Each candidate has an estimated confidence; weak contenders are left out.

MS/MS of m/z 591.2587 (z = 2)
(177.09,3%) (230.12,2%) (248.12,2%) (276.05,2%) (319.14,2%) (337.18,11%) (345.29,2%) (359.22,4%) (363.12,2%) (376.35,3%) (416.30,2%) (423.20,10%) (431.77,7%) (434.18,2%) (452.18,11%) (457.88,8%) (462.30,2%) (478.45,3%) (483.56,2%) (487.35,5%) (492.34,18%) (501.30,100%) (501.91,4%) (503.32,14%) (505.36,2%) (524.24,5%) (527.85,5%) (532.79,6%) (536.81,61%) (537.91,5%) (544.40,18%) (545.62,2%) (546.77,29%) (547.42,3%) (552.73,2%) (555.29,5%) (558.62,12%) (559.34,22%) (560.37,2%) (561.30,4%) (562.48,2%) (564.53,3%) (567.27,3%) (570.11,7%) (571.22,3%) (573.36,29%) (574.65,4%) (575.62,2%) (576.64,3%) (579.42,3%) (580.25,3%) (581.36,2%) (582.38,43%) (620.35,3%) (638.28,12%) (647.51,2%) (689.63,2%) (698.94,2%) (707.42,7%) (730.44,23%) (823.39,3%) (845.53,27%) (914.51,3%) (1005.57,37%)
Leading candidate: [TMT6plex]-EGQWDC[Carbamidomethyl]SA
Confidence in the match: almost certain, 99%
Alternatives: n/a
Chemical formula: C46[13C]4H73N12[15N]O18S
Precursor mass error: +0.6 ppm
Intensity explained: 32%
Backbone bonds with an ion: 6 of 7
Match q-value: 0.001
Source protein: E3 SUMO-protein ligase RanBP2 (RANBP2, P49792)
Organism: Homo sapiens
Neutral mass: 1180.503 Da
Specificity: one end was not made by the enzyme
Residues the ladder does not order: S7-A8
Ion assignments: 177.09 = y2 +SA, 337.18 = y3 +C[Carbamidomethyl], 452.18 = y4 +D, 638.28 = y5 +W, 823.39 = y7 +GQ, 359.22 = b1 +[TMT6plex]-E, 416.30 = b2 +G, 544.40 = b3 +Q, 730.44 = b4 +W, 845.53 = b5 +D, 1005.57 = b6 +C[Carbamidomethyl], 434.18 = y4-H2O, 620.35 = y5-H2O, 582.38 = precursor-H2O 2+

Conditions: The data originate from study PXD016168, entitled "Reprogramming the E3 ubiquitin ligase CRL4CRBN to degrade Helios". The sample comes from Homo sapiens. The protein sample was treated with trypsin for digestion. The mass spectrometer used was Orbitrap Fusion Lumos, with CID as the fragmentation method. Fragment tolerance: 0.5 m/z.